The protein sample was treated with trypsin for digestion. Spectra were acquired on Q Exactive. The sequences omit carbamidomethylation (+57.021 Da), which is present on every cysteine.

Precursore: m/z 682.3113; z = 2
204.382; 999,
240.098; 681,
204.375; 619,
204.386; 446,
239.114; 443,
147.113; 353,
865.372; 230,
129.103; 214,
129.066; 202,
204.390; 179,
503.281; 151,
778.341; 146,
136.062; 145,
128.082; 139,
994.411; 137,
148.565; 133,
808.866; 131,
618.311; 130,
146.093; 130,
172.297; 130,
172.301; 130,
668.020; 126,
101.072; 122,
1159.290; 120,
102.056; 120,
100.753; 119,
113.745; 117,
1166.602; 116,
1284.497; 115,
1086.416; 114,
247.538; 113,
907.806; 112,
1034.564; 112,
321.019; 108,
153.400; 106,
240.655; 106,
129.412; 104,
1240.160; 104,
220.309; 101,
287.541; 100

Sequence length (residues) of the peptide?
11 residues.

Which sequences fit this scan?
QQIESCDENIK
Chance of being right: 99%

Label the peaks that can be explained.
147.113 [y1], 503.281 [y4], 618.311 [y5], 778.341 [y6], 865.372 [y7], 994.411 [y8], 129.103 [y1-18], 239.114 [b2-18], 240.098 [b2-17], 1086.416 [b9-18], 101.072 [a1], 102.056 [immonium E]

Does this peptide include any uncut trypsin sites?
None present.

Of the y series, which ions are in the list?
y1, y4, y5, y6, y7 and y8.